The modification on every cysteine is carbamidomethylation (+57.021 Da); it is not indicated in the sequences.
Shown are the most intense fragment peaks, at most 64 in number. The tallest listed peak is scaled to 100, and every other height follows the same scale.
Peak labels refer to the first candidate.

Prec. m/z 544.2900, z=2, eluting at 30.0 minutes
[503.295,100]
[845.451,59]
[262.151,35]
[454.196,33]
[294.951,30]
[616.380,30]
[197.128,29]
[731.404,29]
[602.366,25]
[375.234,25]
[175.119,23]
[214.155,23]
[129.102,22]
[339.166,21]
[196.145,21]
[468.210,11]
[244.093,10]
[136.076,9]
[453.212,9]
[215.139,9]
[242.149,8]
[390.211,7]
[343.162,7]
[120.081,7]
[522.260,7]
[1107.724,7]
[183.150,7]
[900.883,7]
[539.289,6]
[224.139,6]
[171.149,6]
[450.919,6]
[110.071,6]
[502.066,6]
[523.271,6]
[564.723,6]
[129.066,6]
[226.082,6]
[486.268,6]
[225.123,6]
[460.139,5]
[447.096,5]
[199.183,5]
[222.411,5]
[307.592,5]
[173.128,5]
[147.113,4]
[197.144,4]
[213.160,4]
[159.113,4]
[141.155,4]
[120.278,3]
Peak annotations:
y1 175.119
y2 262.151
y3 375.234
y4 503.295
y5 616.380
y6 731.404
y7 845.451
b2 242.149
y4-17 486.268
b2-18 224.139
b2-17 225.123
b3-17 339.166
b4-18 453.212
b4-17 454.196
a2 214.155
internal IND 343.162
Top hit: QINDIQLSR via the M+1 peak, probability 55%; alternatively ELNEVLQSR, probability 20%; alternatively Q[Deamidated]INDIQLSR, probability 10%
Neutral mass: 1086.565 Da (M+1 peak)

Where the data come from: Sample species: Homo sapiens. Enzyme used for proteolysis: trypsin. Fragmentation technique: HCD.